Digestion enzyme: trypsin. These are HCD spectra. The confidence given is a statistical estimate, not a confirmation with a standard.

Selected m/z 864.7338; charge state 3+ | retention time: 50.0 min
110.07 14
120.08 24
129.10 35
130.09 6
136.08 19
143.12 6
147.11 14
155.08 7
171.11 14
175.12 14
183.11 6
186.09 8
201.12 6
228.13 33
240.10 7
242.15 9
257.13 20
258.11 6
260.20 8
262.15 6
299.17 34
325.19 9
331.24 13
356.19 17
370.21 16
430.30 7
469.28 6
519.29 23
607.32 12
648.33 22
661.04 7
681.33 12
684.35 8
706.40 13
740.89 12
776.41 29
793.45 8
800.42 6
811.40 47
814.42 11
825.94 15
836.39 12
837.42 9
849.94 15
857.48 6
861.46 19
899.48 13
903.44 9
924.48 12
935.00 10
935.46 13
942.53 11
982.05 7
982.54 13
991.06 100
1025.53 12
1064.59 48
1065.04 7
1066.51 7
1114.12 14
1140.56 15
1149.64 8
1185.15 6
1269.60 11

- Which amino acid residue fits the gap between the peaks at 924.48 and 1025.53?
  Subtraction gives 101.05, which matches the residue mass of threonine (T) (101.05).

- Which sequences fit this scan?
  1. NDPPQGNIVMEQEDTLYEGSISR (confidence 99%)

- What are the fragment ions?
  136.08	imm Y
175.12	y1
262.15	y2
519.29	y5
607.32	int(PPQGNI)
648.33	y6
811.40	y7
836.39	b8
924.48	y8
935.46	b9
1025.53	y9
1066.51	b10
1140.56	y10
1269.60	y11